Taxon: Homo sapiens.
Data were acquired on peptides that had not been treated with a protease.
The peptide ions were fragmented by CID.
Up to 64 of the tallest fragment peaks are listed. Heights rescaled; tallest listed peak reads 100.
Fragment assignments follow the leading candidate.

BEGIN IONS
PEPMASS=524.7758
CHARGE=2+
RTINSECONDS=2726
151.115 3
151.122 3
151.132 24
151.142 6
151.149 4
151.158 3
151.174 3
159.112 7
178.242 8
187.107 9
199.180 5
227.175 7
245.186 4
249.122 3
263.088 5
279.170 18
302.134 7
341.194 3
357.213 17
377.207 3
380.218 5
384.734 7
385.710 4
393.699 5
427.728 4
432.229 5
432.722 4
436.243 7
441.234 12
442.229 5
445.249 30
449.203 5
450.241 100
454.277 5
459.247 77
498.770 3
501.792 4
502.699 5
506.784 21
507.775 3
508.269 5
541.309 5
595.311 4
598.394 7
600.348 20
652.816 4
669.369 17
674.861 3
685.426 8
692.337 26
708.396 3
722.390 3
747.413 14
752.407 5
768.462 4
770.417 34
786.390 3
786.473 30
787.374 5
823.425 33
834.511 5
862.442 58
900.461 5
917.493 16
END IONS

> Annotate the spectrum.
a2: 159.112
b2: 187.107
b3: 302.134
y3: 357.213
b4: 449.203
y5: 600.348
b6: 692.337
y6: 747.413
y7: 862.442

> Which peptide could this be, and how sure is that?
SVDFSRPQL
Assignment confidence: 99%
Probable second peptide in the scan: SPRLSQTFL [z=2] - y2 279.170, b3 341.194, y3 380.218, b4 454.277, b5 541.309, y5 595.311, b6 669.369, y6 708.396, b7 770.417